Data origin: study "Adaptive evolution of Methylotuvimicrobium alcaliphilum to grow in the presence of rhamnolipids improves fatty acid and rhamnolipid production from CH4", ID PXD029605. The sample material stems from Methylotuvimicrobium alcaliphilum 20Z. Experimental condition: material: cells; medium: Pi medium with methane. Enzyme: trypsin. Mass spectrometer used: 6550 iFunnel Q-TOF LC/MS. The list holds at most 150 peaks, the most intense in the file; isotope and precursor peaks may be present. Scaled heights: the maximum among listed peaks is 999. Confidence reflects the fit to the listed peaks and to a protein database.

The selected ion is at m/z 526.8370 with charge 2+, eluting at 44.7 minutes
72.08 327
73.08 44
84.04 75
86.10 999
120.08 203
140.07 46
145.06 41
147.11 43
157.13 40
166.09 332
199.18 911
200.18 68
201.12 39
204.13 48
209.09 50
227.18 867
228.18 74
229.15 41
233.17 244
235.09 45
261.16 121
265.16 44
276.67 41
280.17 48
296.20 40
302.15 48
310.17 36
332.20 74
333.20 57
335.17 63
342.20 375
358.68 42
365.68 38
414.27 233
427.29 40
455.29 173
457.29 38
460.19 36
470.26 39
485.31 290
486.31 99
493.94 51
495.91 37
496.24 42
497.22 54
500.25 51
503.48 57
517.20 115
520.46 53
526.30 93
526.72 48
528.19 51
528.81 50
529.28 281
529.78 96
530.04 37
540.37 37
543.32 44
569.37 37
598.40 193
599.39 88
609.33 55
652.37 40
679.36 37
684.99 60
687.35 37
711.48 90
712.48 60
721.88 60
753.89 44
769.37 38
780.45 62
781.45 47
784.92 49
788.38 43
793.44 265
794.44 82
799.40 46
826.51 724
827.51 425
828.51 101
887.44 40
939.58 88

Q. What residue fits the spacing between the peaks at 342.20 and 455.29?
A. The gap equals 113.09 and corresponds to leucine or isoleucine (L/I), which has a residue mass of 113.08.

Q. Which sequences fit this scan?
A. IIDLIAPIGK
Estimated confidence: 0.99

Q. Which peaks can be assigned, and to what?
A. 86.10: L/I immonium, 199.18: a2, 227.18: b2, 826.51: y8, 827.51: y8 iso1, 342.20: b3, 485.31: y5, 414.27: y4, 598.40: y6, 455.29: b4, 828.51: y8 iso2, 486.31: y5 iso1, 711.48: y7, 939.58: y9, 599.39: y6 iso1, 228.18: b2 iso1, 200.18: a2 iso1, 712.48: y7 iso1, 204.13: y2, 427.29: a4

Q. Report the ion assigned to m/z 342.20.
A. Assignment for m/z 342.20: b3, i.e. the first 3 residues (IID), charge 1+.

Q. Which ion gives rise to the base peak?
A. The ion L/I immonium gives the peak at m/z 86.10; it corresponds to the immonium ion of leucine or isoleucine.

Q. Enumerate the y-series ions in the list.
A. y2, y4, y5, y6, y7, y8 and y9.

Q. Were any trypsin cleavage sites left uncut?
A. No, none.